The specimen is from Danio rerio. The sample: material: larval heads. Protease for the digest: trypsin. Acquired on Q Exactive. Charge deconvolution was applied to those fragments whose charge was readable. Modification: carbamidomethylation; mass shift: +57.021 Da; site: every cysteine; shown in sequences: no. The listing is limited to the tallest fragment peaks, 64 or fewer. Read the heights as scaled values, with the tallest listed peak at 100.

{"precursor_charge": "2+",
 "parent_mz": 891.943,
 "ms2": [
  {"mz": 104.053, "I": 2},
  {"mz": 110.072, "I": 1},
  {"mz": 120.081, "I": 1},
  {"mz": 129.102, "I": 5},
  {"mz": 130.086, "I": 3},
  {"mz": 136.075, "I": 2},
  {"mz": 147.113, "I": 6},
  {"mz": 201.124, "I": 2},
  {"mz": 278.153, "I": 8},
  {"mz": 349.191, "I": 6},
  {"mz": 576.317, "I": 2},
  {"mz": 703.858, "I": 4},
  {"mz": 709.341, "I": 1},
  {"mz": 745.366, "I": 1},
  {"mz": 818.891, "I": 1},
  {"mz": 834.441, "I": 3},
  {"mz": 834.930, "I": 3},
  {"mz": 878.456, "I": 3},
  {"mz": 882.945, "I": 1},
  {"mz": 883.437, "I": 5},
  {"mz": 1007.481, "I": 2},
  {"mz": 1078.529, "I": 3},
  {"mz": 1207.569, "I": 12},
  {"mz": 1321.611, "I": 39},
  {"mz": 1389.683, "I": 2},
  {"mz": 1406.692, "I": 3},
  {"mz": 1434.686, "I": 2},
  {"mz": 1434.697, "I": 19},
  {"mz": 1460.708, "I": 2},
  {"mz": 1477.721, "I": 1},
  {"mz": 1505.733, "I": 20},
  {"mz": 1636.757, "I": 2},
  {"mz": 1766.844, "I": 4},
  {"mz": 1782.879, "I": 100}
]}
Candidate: DLQHRLDEAENLAMK
Confidence: fair, 70%
Competing matches: DLQHRLDEAEQVAMK, speculative, 30%
The evidence is split between these peptides.
Peak labels, taking the likeliest candidate: 104.053 M immonium, 110.072 H immonium, 129.102 y1-H2O, 130.086 y1-NH3, 147.113 y1, 201.124 a2, 278.153 y2, 349.191 y3, 576.317 y5, 709.341 b12-NH3++, 818.891 b14++, 882.945 precursor-H2O++, 883.437 precursor-NH3++, 1007.481 b8, 1078.529 b9, 1207.569 b10, 1321.611 b11, 1434.697 b12, 1505.733 b13, 1782.879 precursor